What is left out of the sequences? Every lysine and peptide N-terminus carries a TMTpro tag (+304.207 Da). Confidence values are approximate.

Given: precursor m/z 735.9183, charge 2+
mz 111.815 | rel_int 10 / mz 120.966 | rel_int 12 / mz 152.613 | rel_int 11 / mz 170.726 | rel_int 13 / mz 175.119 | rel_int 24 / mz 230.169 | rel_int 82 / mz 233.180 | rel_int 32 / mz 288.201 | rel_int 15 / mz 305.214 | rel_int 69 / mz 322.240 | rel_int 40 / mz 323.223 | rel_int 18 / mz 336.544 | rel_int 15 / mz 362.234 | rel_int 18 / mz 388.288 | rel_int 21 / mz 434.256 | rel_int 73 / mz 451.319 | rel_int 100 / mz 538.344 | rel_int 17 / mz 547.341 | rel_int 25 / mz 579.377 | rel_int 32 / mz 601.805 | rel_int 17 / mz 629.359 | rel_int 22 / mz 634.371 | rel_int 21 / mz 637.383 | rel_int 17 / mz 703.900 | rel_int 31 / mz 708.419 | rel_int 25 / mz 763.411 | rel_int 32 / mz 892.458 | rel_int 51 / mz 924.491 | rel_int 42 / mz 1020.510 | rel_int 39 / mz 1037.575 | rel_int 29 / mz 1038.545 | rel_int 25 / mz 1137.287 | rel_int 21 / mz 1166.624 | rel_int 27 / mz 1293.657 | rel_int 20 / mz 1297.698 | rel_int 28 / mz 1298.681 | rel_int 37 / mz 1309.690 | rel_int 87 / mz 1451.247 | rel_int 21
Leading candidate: ELSEEQK [very strong]
Matched intensity: 44% | Bonds covered: 6 of 6 | Precursor neutral mass: 1469.822 Da | Stretches of unproven order: none
Fragment annotation: 451.319 y_1, 434.256 b_1, 305.214 tag ion, 892.458 b_5, 924.491 y_5, 1020.510 b_6, 579.377 y_2, 763.411 b_4, 1037.575 y_6, 708.419 y_3, 547.341 b_2, 634.371 b_3

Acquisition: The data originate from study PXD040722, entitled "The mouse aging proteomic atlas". Species: Mus musculus. Conditions of this sample: strain: C57BL/6J; genotype: wild type; mixed in run: ages 6, 15, 24 and 30 months. Protein digestion was performed with trypsin. Data acquired on Orbitrap Fusion Lumos.